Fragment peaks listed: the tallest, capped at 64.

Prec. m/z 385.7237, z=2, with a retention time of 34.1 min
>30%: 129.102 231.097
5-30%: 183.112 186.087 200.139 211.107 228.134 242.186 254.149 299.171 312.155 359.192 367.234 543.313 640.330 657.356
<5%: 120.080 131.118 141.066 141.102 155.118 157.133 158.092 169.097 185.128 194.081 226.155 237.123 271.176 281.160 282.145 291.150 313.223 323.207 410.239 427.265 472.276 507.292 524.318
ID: LNALKPD, probability 99%
Molecular formula: C34H59N9O11 | Precursor error: -0.7 ppm | Matched intensity: 56% | Bonds covered: 5 of 6 | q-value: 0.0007 | Neutral mass: 769.433 Da | Stretches of unproven order: P6-D7
Fragment matches:
231.10 → y2
359.19 → y3
299.17 → b3
228.13 → b2
242.19 → LK internal
211.11 → b2-NH3
186.09 → NA internal
543.31 → y5
640.33 → y6-NH3
657.36 → y6
200.14 → a2
472.28 → y4
158.09 → NA-CO internal
226.16 → KP internal
271.18 → a3
282.15 → b3-NH3
313.22 → ALK internal
157.13 → AL-CO internal
185.13 → AL internal
281.16 → b3-H2O
427.27 → NALK internal

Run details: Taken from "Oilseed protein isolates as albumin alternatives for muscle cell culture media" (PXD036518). Conditions of this sample: organism: Glycine max; material: soybean protein isolate; extract: alkaline extraction, acid precipitation, soluble at pH 7.2, ultrafiltration 3 kDa. Enzyme: trypsin. The peptide ions were fragmented by HCD; the mass spectrometer was Orbitrap Exploris 480.